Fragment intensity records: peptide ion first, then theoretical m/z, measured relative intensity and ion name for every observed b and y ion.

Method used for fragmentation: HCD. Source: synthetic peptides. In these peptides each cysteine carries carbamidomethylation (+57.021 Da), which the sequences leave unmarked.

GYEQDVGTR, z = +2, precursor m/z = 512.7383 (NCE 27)
175.12 65 y1
216.63 3 y4(2+)
221.09 699 b2
274.15 3 y5(2+)
276.17 68 y2
333.19 859 y3
338.17 35 y6(2+)
350.13 158 b3
402.70 92 y7(2+)
432.26 405 y4
478.19 23 b4
484.23 65 y8(2+)
547.28 669 y5
593.22 37 b5
675.34 910 y6
692.29 31 b6
749.31 101 b7
804.38 999 y7

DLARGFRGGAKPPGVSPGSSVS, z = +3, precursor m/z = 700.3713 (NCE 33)
106.05 143 y1
205.12 196 y2
229.12 112 b2
292.15 29 y3
379.18 22 y4
408.73 65 b7(2+)
456.26 34 b4
501.27 36 b10(2+)
533.26 482 y6
565.31 470 b11(2+)
613.84 52 b12(2+)
642.33 95 y15(2+)
662.37 139 b13(2+)
690.88 131 b14(2+)
740.41 567 b15(2+)
783.93 999 b16(2+)
822.43 31 y18(2+)
860.97 185 b18(2+)
904.48 184 b19(2+)
930.49 120 b9
948.00 341 b20(2+)
970.48 83 y11

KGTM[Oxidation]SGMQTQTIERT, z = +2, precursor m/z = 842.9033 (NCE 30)
186.12 126 b2
276.17 404 y2
287.17 211 b3
405.21 457 y3
518.29 246 y4
619.34 431 y5
709.30 111 b7
747.40 278 y6
783.37 449 b14(2+)
848.45 762 y7
976.51 659 y8
1107.55 278 y9
1164.57 726 y10
1251.60 999 y11
1556.70 202 y14

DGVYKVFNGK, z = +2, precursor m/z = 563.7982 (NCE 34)
147.11 280 y1
173.06 107 b2
204.13 180 y2
272.12 361 b3
318.18 188 y3
346.71 42 y6(2+)
428.24 196 y7(2+)
435.19 53 b4
465.25 293 y4
477.77 73 y8(2+)
506.28 272 y9(2+)
564.31 999 y5
662.35 82 b6
692.41 318 y6
809.42 43 b7
855.47 437 y7
923.46 18 b8
954.54 21 y8
980.48 31 b9